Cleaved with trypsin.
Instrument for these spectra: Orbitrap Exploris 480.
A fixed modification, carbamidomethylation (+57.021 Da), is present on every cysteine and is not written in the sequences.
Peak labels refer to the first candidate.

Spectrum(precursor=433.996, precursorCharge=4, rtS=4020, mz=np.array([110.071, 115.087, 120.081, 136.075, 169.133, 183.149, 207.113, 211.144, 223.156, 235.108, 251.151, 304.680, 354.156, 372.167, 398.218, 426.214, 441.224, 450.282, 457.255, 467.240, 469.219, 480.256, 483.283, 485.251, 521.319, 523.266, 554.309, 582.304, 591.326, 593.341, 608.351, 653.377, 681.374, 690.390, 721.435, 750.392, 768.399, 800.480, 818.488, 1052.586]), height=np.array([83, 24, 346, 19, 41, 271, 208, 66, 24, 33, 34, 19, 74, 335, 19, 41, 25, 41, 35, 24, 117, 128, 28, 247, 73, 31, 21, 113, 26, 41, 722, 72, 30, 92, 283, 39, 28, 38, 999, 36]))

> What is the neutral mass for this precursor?
1731.955 Da, which is the difference m/z − 1.00728 multiplied by 4.

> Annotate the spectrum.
{"y3 +FRK": 450.282, "y4 +A": 521.319, "y5 +S": 608.351, "y5++": 304.680, "y6 +I": 721.435, "y7 +P": 818.488, "y8++ +F": 483.283, "y9 +S": 1052.586, "b2 +SF": 235.108, "b3 +H": 372.167, "b4 +I": 485.251, "b5 +P": 582.304, "b6 +V": 681.374, "b7 +S": 768.399, "y5-NH3": 591.326, "y7-H2O": 800.480, "b3-H2O": 354.156, "b4-H2O": 467.240, "b7-H2O": 750.392, "a2": 207.113, "a4": 457.255, "a5": 554.309, "a6": 653.377, "int IP-CO": 183.149, "int IP": 211.144, "int HI-CO": 223.156, "int HI": 251.151, "int FHI": 398.218, "imm(H)": 110.071, "imm(F)": 120.081}

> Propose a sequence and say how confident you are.
SFHIPVSFPISAFRK (prob. 0.99)

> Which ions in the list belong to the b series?
b2, b3, b4, b5, b6 and b7.

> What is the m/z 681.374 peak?
Identity of m/z 681.374: b6 - the first 6 residues (SFHIPV), charge 1+.

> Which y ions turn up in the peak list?
y3, y4, y5, y6, y7, y8 and y9.